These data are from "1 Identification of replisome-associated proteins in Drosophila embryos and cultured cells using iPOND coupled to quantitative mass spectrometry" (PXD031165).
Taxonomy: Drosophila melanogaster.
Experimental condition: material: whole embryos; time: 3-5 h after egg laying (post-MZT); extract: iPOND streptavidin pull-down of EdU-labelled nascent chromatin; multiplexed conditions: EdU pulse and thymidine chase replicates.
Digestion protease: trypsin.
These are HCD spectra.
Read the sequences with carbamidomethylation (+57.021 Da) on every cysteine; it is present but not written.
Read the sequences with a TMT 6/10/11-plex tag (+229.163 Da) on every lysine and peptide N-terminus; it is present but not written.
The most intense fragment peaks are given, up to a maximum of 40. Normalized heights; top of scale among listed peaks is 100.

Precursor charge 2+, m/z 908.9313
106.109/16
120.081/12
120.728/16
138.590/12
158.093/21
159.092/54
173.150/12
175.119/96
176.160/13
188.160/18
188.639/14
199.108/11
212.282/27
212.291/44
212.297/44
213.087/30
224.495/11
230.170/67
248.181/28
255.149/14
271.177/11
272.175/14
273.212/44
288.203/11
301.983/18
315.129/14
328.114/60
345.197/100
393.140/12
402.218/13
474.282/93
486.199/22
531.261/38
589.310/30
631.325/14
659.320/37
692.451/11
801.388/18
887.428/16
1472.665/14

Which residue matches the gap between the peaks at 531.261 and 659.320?
Peak-to-peak difference 128.059; matches glutamine (Q), residue mass 128.059.

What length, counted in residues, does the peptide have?
Length: 13 residues.

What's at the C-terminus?
R, arginine.

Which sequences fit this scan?
  N[Deamidated]GEQVEEPDDWLR [confident]

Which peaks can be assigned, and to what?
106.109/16 n/a
120.081/12 n/a
120.728/16 n/a
138.590/12 n/a
158.093/21 y1-NH3
159.092/54 imm W
173.150/12 n/a
175.119/96 y1
176.160/13 n/a
188.160/18 n/a
188.639/14 n/a
199.108/11 n/a
212.282/27 n/a
212.291/44 n/a
212.297/44 n/a
213.087/30 PD internal
224.495/11 n/a
230.170/67 tag ion
248.181/28 n/a
255.149/14 n/a
271.177/11 y2-NH3
272.175/14 n/a
273.212/44 n/a
288.203/11 y2
301.983/18 n/a
315.129/14 GEQ internal
328.114/60 PDD internal
345.197/100 b1
393.140/12 n/a
402.218/13 b2
474.282/93 y3
486.199/22 n/a
531.261/38 b3
589.310/30 y4
631.325/14 a4
659.320/37 b4
692.451/11 n/a
801.388/18 y6
887.428/16 b6
1472.665/14 y12